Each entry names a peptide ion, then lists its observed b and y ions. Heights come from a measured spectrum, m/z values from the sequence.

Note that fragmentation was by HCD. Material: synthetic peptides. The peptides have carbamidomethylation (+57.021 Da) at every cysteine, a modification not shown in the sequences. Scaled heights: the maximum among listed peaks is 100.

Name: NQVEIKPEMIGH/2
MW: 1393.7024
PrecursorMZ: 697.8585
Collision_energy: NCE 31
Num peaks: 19
156.077 100 y(1)
213.098 51 y(2)
243.109 91 b(2)
326.182 10 y(3)
342.177 39 b(3)
406.210 4 y(7)++
457.223 8 y(4)
471.220 37 b(4)
576.808 19 y(10)++
584.304 12 b(5)
640.837 6 y(11)++
683.318 66 y(6)
811.413 34 y(7)
924.497 22 y(8)
1053.540 34 y(9)
1069.535 5 b(9)
1152.608 41 y(10)
1182.619 7 b(10)
1239.640 9 b(11)

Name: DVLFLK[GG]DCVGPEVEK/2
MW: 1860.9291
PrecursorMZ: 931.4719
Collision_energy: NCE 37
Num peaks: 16
147.113 11 y(1)
215.103 100 b(2)
276.155 17 y(2)
328.187 68 b(3)
375.224 19 y(3)
475.255 17 b(4)
588.339 2 b(5)
601.319 32 y(5)
637.806 2 y(10)++
658.341 66 y(6)
757.409 13 y(7)
917.440 21 y(8)
1032.467 27 y(9)
1274.604 18 y(10)
1387.689 7 y(11)
1534.757 3 y(12)

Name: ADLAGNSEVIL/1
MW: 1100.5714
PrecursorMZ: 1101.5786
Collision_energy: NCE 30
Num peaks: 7
300.155 100 b(3)
371.193 62 b(4)
428.214 25 b(5)
542.257 60 b(6)
629.289 79 b(7)
758.332 94 b(8)
857.400 79 b(9)

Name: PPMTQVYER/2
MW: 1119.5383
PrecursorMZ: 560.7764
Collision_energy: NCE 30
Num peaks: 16
175.119 17 y(1)
195.113 6 b(2)
304.162 1 y(2)
326.153 5 b(3)
427.201 3 b(4)
467.225 10 y(3)
512.250 100 y(8)++
555.260 3 b(5)
566.293 11 y(4)
654.328 5 b(6)
694.352 13 y(5)
795.400 52 y(6)
817.391 3 b(7)
926.440 39 y(7)
946.434 6 b(8)
1023.493 82 y(8)

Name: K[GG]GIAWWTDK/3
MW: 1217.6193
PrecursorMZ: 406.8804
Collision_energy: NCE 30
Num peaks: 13
147.113 29 y(1)
242.648 1 b(4)++
262.140 35 y(2)
275.137 4 y(4)++
300.167 45 b(2)
363.187 76 y(3)
368.177 5 y(5)++
413.251 74 b(3)
484.288 47 b(4)
549.267 100 y(4)
670.367 14 b(5)
735.346 35 y(5)
806.383 28 y(6)

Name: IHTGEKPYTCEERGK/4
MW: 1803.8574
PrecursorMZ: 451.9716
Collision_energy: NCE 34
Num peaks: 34
147.113 7 y(1)
180.621 4 y(3)++
204.134 8 y(2)
245.143 15 y(4)++
251.150 100 b(2)
309.664 4 y(5)++
352.198 11 b(3)
360.235 13 y(3)
380.510 51 y(9)+++
389.679 18 y(6)++
409.219 4 b(4)
423.208 3 y(10)+++
440.203 44 y(7)++
466.222 2 y(11)+++
485.230 8 y(12)+++
489.278 44 y(4)
514.264 3 b(9)++
518.912 22 y(13)+++
521.735 40 y(8)++
538.262 14 b(5)
553.591 6 b(14)+++
564.598 14 y(14)+++
570.261 88 y(9)++
618.321 39 y(5)
634.309 18 y(10)++
658.801 1 b(11)++
666.357 4 b(6)
698.830 3 y(11)++
727.341 18 y(12)++
777.865 8 y(13)++
778.351 55 y(6)
879.399 55 y(7)
1042.462 19 y(8)
1139.515 27 y(9)

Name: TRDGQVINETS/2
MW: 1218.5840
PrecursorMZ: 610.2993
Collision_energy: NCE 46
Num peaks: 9
106.050 15 y(1)
207.098 19 y(2)
258.156 15 b(2)
373.183 19 b(3)
430.204 22 b(4)
558.263 100 b(5)
657.331 57 b(6)
770.416 11 b(7)
884.458 18 b(8)

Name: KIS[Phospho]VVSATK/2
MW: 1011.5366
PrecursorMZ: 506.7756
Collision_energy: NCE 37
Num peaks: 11
147.113 100 y(1)
242.186 46 b(2)
248.160 86 y(2)
319.198 31 y(3)
406.230 86 y(4)
505.298 46 y(5)
604.366 26 y(6)
607.321 6 b(5)
694.354 3 b(6)
765.391 3 b(7)
771.365 11 y(7)

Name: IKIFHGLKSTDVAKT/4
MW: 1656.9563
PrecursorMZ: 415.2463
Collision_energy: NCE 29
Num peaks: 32
120.066 80 y(1)
209.637 4 y(4)++
242.186 29 b(2)
248.160 49 y(2)
319.198 34 y(3)
320.202 16 b(5)++
348.713 5 b(6)++
355.270 7 b(3)
386.216 32 y(11)+++
414.240 13 b(11)+++
418.266 28 y(4)
425.237 11 y(8)++
435.238 15 y(12)+++
469.303 6 b(8)++
472.933 53 y(13)+++
481.779 4 y(9)++
510.290 67 y(10)++
513.640 5 b(14)+++
515.631 100 y(14)+++
533.293 24 y(5)
578.820 39 y(11)++
620.856 15 b(11)++
634.341 16 y(6)
652.354 35 y(12)++
670.390 9 b(12)++
696.419 25 b(6)
705.909 9 b(13)++
708.896 18 y(13)++
721.373 19 y(7)
809.503 5 b(7)
849.468 8 y(8)
1019.573 6 y(10)

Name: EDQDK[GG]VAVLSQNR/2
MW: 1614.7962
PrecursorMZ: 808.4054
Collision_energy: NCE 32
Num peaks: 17
175.119 11 y(1)
289.162 4 y(2)
373.135 3 b(3)
417.220 4 y(3)
488.162 3 b(4)
504.252 30 y(4)
564.828 3 y(9)++
600.299 3 b(10)++
617.337 51 y(5)
716.405 32 y(6)
730.300 6 b(5)
787.442 100 y(7)
829.369 6 b(6)
886.510 54 y(8)
900.406 5 b(7)
1128.648 13 y(9)
1243.675 12 y(10)